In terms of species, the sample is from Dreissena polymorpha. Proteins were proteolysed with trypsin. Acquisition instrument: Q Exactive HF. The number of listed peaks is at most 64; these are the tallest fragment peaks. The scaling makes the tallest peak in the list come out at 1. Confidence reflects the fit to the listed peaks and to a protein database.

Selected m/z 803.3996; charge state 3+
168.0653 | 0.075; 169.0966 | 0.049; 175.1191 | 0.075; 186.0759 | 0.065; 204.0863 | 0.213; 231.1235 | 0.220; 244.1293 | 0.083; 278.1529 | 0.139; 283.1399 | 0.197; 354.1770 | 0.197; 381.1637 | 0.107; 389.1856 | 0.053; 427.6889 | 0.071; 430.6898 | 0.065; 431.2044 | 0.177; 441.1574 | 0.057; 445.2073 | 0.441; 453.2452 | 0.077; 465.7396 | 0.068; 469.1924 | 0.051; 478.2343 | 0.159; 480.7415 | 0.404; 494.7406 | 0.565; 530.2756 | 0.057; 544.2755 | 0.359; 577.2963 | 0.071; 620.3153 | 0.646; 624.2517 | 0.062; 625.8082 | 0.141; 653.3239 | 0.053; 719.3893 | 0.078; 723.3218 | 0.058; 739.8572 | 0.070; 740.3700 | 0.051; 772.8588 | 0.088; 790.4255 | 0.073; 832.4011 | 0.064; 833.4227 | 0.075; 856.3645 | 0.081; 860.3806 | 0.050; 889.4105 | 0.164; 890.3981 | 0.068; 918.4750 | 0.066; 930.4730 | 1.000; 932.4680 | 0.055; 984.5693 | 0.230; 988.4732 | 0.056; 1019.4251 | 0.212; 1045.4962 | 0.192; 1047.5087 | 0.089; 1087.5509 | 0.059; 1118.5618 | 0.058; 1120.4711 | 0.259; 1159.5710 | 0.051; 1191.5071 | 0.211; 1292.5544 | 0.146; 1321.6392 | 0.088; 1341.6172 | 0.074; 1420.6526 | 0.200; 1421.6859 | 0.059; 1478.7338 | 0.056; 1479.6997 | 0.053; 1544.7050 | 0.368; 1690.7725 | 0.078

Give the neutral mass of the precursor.
The neutral mass is 2407.177 Da, from (m/z − 1.00728) × 3.

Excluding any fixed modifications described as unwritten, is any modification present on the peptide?
None to report.

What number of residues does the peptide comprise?
Its length is 21 residues.

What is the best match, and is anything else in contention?
KHGHYEHVVYIDPGQAVAEMK
Confidence in the match: very strong
Runners-up: none close

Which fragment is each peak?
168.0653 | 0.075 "?"; 169.0966 | 0.049 "?"; 175.1191 | 0.075 "?"; 186.0759 | 0.065 "?"; 204.0863 | 0.213 "?"; 231.1235 | 0.220 "?"; 244.1293 | 0.083 "?"; 278.1529 | 0.139 "y2"; 283.1399 | 0.197 "int(PGQ)"; 354.1770 | 0.197 "int(PGQA)"; 381.1637 | 0.107 "?"; 389.1856 | 0.053 "y3-H2O"; 427.6889 | 0.071 "?"; 430.6898 | 0.065 "?"; 431.2044 | 0.177 "?"; 441.1574 | 0.057 "?"; 445.2073 | 0.441 "b7²⁺"; 453.2452 | 0.077 "int(PGQAV)"; 465.7396 | 0.068 "y9²⁺"; 469.1924 | 0.051 "?"; 478.2343 | 0.159 "y4"; 480.7415 | 0.404 "?"; 494.7406 | 0.565 "b8²⁺"; 530.2756 | 0.057 "?"; 544.2755 | 0.359 "b9²⁺"; 577.2963 | 0.071 "y5"; 620.3153 | 0.646 "?"; 624.2517 | 0.062 "?"; 625.8082 | 0.141 "b10²⁺"; 653.3239 | 0.053 "?"; 719.3893 | 0.078 "?"; 723.3218 | 0.058 "?"; 739.8572 | 0.070 "b12²⁺"; 740.3700 | 0.051 "?"; 772.8588 | 0.088 "?"; 790.4255 | 0.073 "?"; 832.4011 | 0.064 "?"; 833.4227 | 0.075 "y8"; 856.3645 | 0.081 "?"; 860.3806 | 0.050 "?"; 889.4105 | 0.164 "b7"; 890.3981 | 0.068 "?"; 918.4750 | 0.066 "?"; 930.4730 | 1.000 "y9"; 932.4680 | 0.055 "?"; 984.5693 | 0.230 "?"; 988.4732 | 0.056 "b8"; 1019.4251 | 0.212 "?"; 1045.4962 | 0.192 "y10"; 1047.5087 | 0.089 "?"; 1087.5509 | 0.059 "b9"; 1118.5618 | 0.058 "?"; 1120.4711 | 0.259 "?"; 1159.5710 | 0.051 "?"; 1191.5071 | 0.211 "?"; 1292.5544 | 0.146 "?"; 1321.6392 | 0.088 "y12"; 1341.6172 | 0.074 "?"; 1420.6526 | 0.200 "?"; 1421.6859 | 0.059 "?"; 1478.7338 | 0.056 "b12"; 1479.6997 | 0.053 "?"; 1544.7050 | 0.368 "?"; 1690.7725 | 0.078 "?"